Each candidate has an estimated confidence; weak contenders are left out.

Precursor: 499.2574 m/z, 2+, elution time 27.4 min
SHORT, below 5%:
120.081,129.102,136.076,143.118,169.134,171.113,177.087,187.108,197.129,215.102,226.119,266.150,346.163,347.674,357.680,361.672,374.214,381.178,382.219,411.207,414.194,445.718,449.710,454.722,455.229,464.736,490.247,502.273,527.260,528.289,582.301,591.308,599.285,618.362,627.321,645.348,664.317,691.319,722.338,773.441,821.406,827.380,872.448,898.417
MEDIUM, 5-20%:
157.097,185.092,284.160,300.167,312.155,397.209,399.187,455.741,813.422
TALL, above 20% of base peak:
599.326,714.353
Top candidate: SPVDPGARQA [high, 99%]
Elemental formula: C41H68N14O15 | Explained intensity: 79% | Bond coverage: 6 of 9 | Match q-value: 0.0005
Labelled peaks: [(599.326, "y6"), (714.353, "y7"), (399.187, "b4"), (185.092, "b2"), (157.097, "a2"), (813.422, "y8"), (312.155, "internal PVD"), (455.741, "y9^2"), (300.167, "y6^2"), (284.160, "b3"), (169.134, "internal PV-CO"), (502.273, "y5"), (266.150, "b3-H2O"), (197.129, "internal PV"), (582.301, "y6-NH3"), (490.247, "precursor-H2O^2"), (215.102, "internal VD"), (226.119, "internal PGA"), (382.219, "internal PGAR"), (374.214, "y3"), (381.178, "b4-H2O"), (187.108, "internal VD-CO"), (357.680, "y7^2")]

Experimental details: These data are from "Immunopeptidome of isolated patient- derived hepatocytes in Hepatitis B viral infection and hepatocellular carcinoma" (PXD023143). The sample was obtained from Homo sapiens. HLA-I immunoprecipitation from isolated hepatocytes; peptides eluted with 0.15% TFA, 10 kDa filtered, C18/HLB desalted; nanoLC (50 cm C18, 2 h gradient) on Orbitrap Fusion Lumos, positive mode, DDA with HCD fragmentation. Sample conditions: extract: HLA-I bound peptides (immunoprecipitation). Digestion: none; peptides measured without protease treatment. Measured on Orbitrap Fusion Lumos (HCD).